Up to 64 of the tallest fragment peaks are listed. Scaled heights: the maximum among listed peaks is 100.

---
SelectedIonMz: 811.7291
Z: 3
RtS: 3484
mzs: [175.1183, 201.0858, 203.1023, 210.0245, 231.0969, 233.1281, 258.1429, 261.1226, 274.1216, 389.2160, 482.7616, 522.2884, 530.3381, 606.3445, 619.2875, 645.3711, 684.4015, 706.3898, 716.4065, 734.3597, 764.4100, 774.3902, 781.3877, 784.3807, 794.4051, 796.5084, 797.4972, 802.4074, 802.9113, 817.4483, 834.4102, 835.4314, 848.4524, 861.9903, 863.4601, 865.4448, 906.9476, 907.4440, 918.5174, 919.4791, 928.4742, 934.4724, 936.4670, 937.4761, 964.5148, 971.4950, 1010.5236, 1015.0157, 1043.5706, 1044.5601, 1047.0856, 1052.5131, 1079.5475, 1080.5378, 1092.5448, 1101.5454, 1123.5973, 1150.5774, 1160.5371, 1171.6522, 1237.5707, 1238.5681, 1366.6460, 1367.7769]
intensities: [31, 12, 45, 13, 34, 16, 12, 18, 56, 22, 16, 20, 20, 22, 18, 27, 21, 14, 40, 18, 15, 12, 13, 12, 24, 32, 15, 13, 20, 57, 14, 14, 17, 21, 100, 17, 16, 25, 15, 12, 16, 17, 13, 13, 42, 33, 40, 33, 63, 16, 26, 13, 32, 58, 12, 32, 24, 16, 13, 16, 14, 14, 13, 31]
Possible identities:
* IC[Carbamidomethyl]MSSEPTC[Carbamidomethyl]PVC[Carbamidomethyl]SKPVLQALR (99%)
PTMs: carbamidomethylation on C2, carbamidomethylation on C9 and carbamidomethylation on C12 | Monoisotopic mass: 2432.1684 Da | Mass error: -1.2 ppm | Bond coverage: 10 of 20 | From protein: RING-type domain-containing protein (A0A7M7HCY7) | Neutral mass: 2432.165 Da | Stretches of unproven order: S5-E6, P7-T8, P10-V11, C12-K14, P15-L20
Fragment ions: y1 = 175.12, y7 = 796.51, y10 = 1171.65, y12 = 1367.78, y12 2+ = 684.40, y13 2+ = 764.41, y15 2+ = 863.46, y17 2+ = 971.50, y18 2+ = 1015.02, y19 2+ = 1080.54, y20 2+ = 1160.54, b2 = 274.12, y16-NH3 2+ = 919.48
Probably mixed in: TEPYKFVAETDADFTADNIKR [z=3] - b2 = 231.10, y4 = 530.34, y5 = 645.37, y6 = 716.41, y7 = 817.45, b7 = 865.44, y8 = 964.51, y9 = 1079.55, y10 = 1150.58

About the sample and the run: Sample species: Nasonia vitripennis. Proteolytic enzyme: trypsin. Analysis was carried out on Q Exactive HF.